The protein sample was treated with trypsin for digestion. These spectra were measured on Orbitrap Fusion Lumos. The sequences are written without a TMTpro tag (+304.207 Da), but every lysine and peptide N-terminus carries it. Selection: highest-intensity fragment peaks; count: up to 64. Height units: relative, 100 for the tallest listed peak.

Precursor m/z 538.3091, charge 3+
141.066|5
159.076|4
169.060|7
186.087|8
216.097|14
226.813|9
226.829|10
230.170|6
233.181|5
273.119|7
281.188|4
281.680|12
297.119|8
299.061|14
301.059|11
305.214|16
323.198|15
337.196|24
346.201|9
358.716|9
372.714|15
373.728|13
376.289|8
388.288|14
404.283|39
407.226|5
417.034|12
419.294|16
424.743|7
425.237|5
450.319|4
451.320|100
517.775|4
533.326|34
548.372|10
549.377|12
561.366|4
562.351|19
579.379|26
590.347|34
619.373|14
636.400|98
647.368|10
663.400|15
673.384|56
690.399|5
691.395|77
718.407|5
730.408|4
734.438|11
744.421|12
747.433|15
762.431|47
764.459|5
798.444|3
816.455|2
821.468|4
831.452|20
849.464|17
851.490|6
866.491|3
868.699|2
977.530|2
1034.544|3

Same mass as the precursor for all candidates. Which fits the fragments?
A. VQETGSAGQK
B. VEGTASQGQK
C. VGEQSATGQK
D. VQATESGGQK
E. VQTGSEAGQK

B fits best.

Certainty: confident
Annotation:
* 451.320 = y1
* 579.379 = y2
* 636.400 = y3
* 764.459 = y4
* 851.490 = y5
* 404.283 = b1
* 533.326 = b2
* 590.347 = b3
* 691.395 = b4
* 762.431 = b5
* 849.464 = b6
* 977.530 = b7
* 1034.544 = b8
* 561.366 = y2-H2O
* 281.680 = y2-NH3²⁺
* 619.373 = y3-NH3
* 747.433 = y4-NH3
* 673.384 = b4-H2O
* 744.421 = b5-H2O
* 831.452 = b6-H2O
* 376.289 = a1
* 562.351 = a3
* 663.400 = a4
* 734.438 = a5
* 821.468 = a6
* 141.066 = internal-GT-H2O
* 159.076 = internal-GT
* 186.087 = internal-QG
* 216.097 = internal-SQ
* 273.119 = internal-SQG
* 305.214 = intact tag